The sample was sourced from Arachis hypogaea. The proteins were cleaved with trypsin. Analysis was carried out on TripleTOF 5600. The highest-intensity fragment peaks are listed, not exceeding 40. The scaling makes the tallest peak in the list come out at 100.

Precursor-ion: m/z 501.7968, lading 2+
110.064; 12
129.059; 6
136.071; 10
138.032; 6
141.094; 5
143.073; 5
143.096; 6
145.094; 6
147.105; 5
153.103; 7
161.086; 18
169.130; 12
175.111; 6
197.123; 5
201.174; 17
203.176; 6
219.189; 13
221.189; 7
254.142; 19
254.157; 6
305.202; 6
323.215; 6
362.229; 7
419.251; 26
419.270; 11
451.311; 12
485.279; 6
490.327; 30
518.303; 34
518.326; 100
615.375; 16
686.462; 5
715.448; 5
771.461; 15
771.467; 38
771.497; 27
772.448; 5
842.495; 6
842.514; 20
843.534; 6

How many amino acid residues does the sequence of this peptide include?
Residue count: 9.

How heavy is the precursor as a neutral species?
That works out to 1001.579 Da: (m/z − 1.00728) × 2.

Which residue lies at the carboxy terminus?
Alanine, i.e. A.

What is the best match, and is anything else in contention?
{"(+304.21)-GGVPVGAAA": "99%"}

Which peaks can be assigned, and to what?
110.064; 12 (unassigned)
129.059; 6 (unassigned)
136.071; 10 (unassigned)
138.032; 6 (unassigned)
141.094; 5 (unassigned)
143.073; 5 (unassigned)
143.096; 6 (unassigned)
145.094; 6 (unassigned)
147.105; 5 (unassigned)
153.103; 7 (unassigned)
161.086; 18 (unassigned)
169.130; 12 (unassigned)
175.111; 6 (unassigned)
197.123; 5 (unassigned)
201.174; 17 (unassigned)
203.176; 6 (unassigned)
219.189; 13 (unassigned)
221.189; 7 (unassigned)
254.142; 19 (unassigned)
254.157; 6 (unassigned)
305.202; 6 (unassigned)
323.215; 6 (unassigned)
362.229; 7 (b1)
419.251; 26 (b2)
419.270; 11 (unassigned)
451.311; 12 (unassigned)
485.279; 6 (y6)
490.327; 30 (a3)
518.303; 34 (unassigned)
518.326; 100 (b3)
615.375; 16 (b4)
686.462; 5 (unassigned)
715.448; 5 (unassigned)
771.461; 15 (unassigned)
771.467; 38 (b6)
771.497; 27 (unassigned)
772.448; 5 (unassigned)
842.495; 6 (b7)
842.514; 20 (unassigned)
843.534; 6 (unassigned)